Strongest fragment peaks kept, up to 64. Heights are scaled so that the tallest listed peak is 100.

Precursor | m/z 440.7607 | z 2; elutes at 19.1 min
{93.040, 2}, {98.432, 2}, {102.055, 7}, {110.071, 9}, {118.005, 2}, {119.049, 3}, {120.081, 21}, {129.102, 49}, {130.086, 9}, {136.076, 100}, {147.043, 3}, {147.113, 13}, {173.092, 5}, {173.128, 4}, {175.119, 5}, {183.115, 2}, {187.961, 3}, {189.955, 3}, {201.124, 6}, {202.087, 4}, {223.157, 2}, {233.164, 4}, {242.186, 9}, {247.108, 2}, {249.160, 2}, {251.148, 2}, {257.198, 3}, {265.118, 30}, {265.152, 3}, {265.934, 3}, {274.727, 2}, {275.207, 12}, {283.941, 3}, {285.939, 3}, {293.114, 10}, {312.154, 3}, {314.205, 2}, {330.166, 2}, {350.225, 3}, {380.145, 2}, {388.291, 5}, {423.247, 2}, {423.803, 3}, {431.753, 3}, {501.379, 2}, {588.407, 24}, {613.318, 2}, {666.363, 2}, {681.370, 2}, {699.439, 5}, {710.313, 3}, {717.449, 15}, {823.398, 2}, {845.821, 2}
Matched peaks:
147.113,y1
275.207,y2
388.291,y3
501.379,y4
588.407,y5
717.449,y6
293.114,b2
380.145,b3
129.102,y1-H2O
130.086,y1-NH3
257.198,y2-H2O
699.439,y6-H2O
350.225,y6-H2O 2+
265.118,a2
431.753,precursor-H2O 2+
173.128,int(SL-CO)
183.115,int(SL-H2O)
201.124,int(SL)
242.186,int(LK)
312.154,int(ESL-H2O)
314.205,int(SLL)
330.166,int(ESL)
102.055,immonium E
136.076,immonium Y
Possible peptides:
1. YESLLKK (near certain)
Modified residues: none
Elemental formula: C41H69N9O12
Intensity explained: 76%
Precursor neutral mass: 879.507 Da
Stretches of unproven order: none

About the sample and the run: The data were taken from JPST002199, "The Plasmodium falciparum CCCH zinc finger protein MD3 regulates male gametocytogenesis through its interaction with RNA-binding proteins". Sample details: organism: Plasmodium falciparum. The proteins were cleaved with trypsin. Which fragmentation method? HCD.